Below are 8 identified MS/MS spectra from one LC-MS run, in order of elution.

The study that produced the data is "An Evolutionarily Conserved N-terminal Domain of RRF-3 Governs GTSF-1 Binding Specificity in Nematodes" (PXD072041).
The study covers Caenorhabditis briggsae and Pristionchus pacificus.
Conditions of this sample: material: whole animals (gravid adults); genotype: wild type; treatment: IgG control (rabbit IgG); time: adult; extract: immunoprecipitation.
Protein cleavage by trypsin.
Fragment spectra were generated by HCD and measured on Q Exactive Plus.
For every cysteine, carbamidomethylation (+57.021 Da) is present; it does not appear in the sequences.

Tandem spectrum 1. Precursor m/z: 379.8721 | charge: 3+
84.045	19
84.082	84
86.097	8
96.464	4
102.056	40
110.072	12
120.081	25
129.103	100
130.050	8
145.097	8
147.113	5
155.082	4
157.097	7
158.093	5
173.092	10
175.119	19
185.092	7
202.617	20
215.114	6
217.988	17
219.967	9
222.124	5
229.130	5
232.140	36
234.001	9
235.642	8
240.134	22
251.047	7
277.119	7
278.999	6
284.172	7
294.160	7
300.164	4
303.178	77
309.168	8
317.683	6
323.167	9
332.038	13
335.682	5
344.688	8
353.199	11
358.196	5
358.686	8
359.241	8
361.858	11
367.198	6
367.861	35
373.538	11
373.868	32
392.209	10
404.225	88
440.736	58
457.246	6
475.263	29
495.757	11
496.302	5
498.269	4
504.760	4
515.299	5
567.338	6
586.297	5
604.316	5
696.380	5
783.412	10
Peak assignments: 175.119 y1, 359.241 y3, 496.302 y4, 567.338 y5, 284.172 y5^2, 696.380 y6, 783.412 y7, 392.209 y7^2, 440.736 y8^2, 294.160 y8^3, 158.093 y1-NH3, 240.134 b2-H2O, 102.056 a1, 373.868 parent-H2O^3, 84.045 Imm-E-H2O, 84.082 Imm-K-NH3, 86.097 Imm-L/I, 110.072 Imm-H
Proposed peptides:
- EKPSEAHAIR: 99%
Bonds covered: 7 of 9; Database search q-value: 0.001; Measured neutral mass: 1136.594 Da

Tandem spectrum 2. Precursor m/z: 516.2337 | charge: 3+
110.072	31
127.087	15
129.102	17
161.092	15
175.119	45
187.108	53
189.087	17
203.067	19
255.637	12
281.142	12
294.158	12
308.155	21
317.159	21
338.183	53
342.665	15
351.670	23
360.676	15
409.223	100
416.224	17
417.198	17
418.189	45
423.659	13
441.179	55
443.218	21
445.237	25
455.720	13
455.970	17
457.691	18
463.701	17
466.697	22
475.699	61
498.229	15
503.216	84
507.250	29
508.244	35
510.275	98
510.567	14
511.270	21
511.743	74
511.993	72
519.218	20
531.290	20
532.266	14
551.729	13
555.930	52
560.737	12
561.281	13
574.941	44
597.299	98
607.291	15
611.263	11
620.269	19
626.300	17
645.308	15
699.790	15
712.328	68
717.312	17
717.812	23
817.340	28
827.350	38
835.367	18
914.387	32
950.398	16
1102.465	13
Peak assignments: 175.119 y1, 338.183 y2, 409.223 y3, 510.275 y4, 255.637 y4^2, 597.299 y5, 712.328 y6, 827.350 y7, 914.387 y8, 457.691 y8^2, 1102.465 y10, 551.729 y10^2, 620.269 y11^2, 717.312 y13^2, 445.237 b4, 532.266 b5, 317.159 b6^2, 360.676 b7^2, 835.367 b8, 418.189 b8^2, 950.398 b9, 475.699 b9^2, 519.218 b10^2, 611.263 y11-H2O^2, 308.155 b6-H2O^2, 351.670 b7-H2O^2, 466.697 b9-H2O^2, 560.737 b11-H2O^2, 510.567 parent-NH3^3, 161.092 internal ST-CO, 189.087 internal ST, 203.067 internal SD, 110.072 Imm-H, 717.812 y13^2 13C
Proposed peptides:
- LGHHSTSDDSTAYR: 99%
Bonds covered: 12 of 13; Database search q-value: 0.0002; Measured neutral mass: 1545.679 Da

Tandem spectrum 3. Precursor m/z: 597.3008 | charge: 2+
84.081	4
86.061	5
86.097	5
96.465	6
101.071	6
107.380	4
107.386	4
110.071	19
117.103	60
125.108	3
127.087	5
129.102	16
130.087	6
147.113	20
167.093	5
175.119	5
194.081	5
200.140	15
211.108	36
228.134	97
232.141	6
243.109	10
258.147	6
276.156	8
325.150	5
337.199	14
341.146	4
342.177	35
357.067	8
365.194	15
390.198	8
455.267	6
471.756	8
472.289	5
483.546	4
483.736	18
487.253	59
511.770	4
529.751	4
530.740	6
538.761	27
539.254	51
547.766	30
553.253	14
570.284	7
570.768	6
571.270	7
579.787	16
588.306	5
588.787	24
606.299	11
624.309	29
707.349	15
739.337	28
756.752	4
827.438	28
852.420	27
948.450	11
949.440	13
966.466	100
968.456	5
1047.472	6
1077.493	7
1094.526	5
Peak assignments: 147.113 y1, 276.156 y2, 390.198 y3, 487.253 y4, 624.309 y5, 739.337 y6, 852.420 y7, 966.466 y8, 483.736 y8^2, 1094.526 y9, 547.766 y9^2, 228.134 b2, 342.177 b3, 455.267 b4, 570.284 b5, 707.349 b6, 129.102 y1-H2O, 130.087 y1-NH3, 258.147 y2-H2O, 606.299 y5-H2O, 948.450 y8-H2O, 949.440 y8-NH3, 1077.493 y9-NH3, 538.761 y9-H2O^2, 539.254 y9-NH3^2, 211.108 b2-NH3, 325.150 b3-NH3, 200.140 a2, 588.787 parent-NH3^2, 243.109 internal QN, 341.146 internal PNE, 84.081 Imm-K-NH3, 86.097 Imm-L/I, 101.071 Imm-Q, 110.071 Imm-H
Proposed peptides:
- VQNLDHPNEK: 99%
Bonds covered: 9 of 9; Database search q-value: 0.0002; Measured neutral mass: 1192.587 Da

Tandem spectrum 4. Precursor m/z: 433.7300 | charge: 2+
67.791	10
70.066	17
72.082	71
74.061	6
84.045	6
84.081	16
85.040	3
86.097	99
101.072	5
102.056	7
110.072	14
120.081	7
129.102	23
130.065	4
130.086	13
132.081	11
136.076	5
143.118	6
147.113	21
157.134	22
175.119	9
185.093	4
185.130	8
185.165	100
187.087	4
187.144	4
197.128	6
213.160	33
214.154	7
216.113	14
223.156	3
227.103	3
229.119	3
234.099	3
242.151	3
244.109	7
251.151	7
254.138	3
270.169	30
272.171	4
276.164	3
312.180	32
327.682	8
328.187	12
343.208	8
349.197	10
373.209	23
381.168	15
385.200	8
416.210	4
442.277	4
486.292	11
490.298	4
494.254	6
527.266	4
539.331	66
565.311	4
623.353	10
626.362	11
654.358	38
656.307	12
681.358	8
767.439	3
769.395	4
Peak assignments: 147.113 y1, 373.209 y3, 486.292 y4, 623.353 y5, 312.180 y5^2, 244.109 b2, 381.168 b3, 494.254 b4, 129.102 y1-H2O, 130.086 y1-NH3, 216.113 a2, 70.066 Imm-P, 84.045 Imm-E-H2O, 84.081 Imm-K-NH3, 86.097 Imm-L/I, 102.056 Imm-E, 110.072 Imm-H
Proposed peptides:
- GWHLPEK: 85%
Bonds covered: 4 of 6; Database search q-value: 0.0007; Measured neutral mass: 865.445 Da
Probably mixed in: VIDPVAPR, 2+, precursor 433.76. Ions: 175.119 y1, 213.160 b2, 272.171 y2, 328.187 b3, 343.208 y3, 442.277 y4, 539.331 y5, 654.358 y6, 767.439 y7

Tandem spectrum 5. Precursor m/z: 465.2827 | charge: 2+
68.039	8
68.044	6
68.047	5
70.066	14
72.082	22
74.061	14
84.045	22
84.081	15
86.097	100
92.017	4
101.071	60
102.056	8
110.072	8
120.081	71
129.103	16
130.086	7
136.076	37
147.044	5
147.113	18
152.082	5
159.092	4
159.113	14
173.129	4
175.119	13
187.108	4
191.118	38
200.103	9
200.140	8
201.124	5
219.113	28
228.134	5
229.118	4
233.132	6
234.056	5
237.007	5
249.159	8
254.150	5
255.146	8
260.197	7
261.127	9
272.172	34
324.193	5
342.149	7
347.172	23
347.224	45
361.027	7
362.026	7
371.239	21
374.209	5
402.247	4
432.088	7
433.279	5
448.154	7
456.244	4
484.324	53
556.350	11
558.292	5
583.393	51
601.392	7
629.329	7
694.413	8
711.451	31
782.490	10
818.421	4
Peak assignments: 175.119 y1, 272.172 y2, 371.239 y3, 484.324 y4, 583.393 y5, 711.451 y6, 782.490 y7, 219.113 b2, 347.172 b3, 255.146 y2-NH3, 191.118 a2, 200.103 internal AQ, 200.140 internal QV-CO, 228.134 internal QV, 70.066 Imm-P, 72.082 Imm-V, 84.045 Imm-Q-NH3, 86.097 Imm-L/I, 101.071 Imm-Q, 120.081 Imm-F
Proposed peptides:
- FAQVIVPR: 99%
Bonds covered: 7 of 7; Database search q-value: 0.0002; Measured neutral mass: 928.551 Da

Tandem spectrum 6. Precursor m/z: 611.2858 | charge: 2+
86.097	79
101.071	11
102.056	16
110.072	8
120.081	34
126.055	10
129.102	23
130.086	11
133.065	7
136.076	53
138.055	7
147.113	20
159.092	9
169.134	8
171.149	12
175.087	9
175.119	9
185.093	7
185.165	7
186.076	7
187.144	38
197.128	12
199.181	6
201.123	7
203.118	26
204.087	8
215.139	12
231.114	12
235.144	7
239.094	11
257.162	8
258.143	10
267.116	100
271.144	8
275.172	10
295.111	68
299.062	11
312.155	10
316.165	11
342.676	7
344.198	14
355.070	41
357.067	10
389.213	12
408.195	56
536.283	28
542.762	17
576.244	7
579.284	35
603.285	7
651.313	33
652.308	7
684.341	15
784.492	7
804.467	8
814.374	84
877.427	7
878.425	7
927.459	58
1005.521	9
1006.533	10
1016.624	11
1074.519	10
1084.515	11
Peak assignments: 147.113 y1, 275.172 y2, 389.213 y3, 536.283 y4, 651.313 y5, 814.374 y6, 927.459 y7, 1074.519 y8, 295.111 b2, 408.195 b3, 129.102 y1-H2O, 130.086 y1-NH3, 257.162 y2-H2O, 258.143 y2-NH3, 231.114 b2-CH4SO, 344.198 b3-CH4SO, 267.116 a2, 579.284 parent-CH4SO^2, 86.097 Imm-L/I, 101.071 Imm-Q, 120.081 Imm-F, 136.076 Imm-Y
Proposed peptides:
- M[+15.9949]FLYDFNQK: 99%
Bonds covered: 8 of 8; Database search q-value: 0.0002; Measured neutral mass: 1220.557 Da

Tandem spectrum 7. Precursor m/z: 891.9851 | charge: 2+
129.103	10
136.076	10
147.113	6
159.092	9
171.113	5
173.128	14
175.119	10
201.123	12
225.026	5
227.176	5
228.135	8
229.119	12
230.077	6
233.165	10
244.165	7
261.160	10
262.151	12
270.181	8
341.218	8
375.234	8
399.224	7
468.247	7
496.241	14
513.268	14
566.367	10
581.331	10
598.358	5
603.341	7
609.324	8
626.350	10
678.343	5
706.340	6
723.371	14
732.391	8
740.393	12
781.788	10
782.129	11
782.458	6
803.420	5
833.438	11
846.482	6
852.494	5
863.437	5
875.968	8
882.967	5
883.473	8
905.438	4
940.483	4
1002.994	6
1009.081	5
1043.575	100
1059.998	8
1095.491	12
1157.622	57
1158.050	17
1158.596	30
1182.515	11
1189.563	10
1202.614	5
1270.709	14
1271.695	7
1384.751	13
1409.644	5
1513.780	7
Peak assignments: 175.119 y1, 262.151 y2, 375.234 y3, 603.341 y5, 732.391 y6, 833.438 y7, 1043.575 y9, 1157.622 y10, 1270.709 y11, 1384.751 y12, 1513.780 y13, 171.113 b2, 270.181 b3, 399.224 b4, 513.268 b5, 626.350 b6, 740.393 b7, 496.241 b5-NH3, 609.324 b6-NH3, 723.371 b7-NH3, 598.358 a6, 882.967 parent-H2O^2, 883.473 parent-NH3^2, 173.128 internal IS-CO, 201.123 internal IS, 228.135 internal NL, 229.119 internal VE
Proposed peptides:
- IGVENLNPLTEEVISR: 99%
Bonds covered: 12 of 15; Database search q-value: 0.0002; Measured neutral mass: 1781.956 Da

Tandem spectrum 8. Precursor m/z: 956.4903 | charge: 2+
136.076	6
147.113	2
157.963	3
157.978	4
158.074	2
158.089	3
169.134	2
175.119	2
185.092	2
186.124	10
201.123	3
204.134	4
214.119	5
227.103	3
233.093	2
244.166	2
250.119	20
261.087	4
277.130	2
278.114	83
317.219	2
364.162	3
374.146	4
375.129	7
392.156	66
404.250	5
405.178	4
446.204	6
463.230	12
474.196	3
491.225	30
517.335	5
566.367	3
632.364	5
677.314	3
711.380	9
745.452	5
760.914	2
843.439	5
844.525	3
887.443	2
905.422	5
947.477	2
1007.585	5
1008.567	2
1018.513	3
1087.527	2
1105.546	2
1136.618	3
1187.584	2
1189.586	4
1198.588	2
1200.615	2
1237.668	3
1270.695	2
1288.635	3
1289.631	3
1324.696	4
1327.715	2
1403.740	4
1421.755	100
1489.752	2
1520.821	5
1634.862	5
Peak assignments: 147.113 y1, 204.134 y2, 317.219 y3, 404.250 y4, 517.335 y5, 632.364 y6, 745.452 y7, 1007.585 y9, 1136.618 y10, 1237.668 y11, 1324.696 y12, 1421.755 y13, 711.380 y13^2, 1520.821 y14, 760.914 y14^2, 1634.862 y15, 278.114 b2, 392.156 b3, 491.225 b4, 186.124 y2-H2O, 1403.740 y13-H2O, 261.087 b2-NH3, 374.146 b3-H2O, 375.129 b3-NH3, 474.196 b4-NH3, 250.119 a2, 364.162 a3, 463.230 a4, 947.477 parent-H2O^2, 185.092 internal PS, 201.123 internal LS, 214.119 internal NV, 677.314 internal PSTEYV, 136.076 Imm-Y
Proposed peptides:
- NYNVPSTEYVLDLSLGK: 99%
Bonds covered: 14 of 16; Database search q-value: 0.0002; Measured neutral mass: 1910.966 Da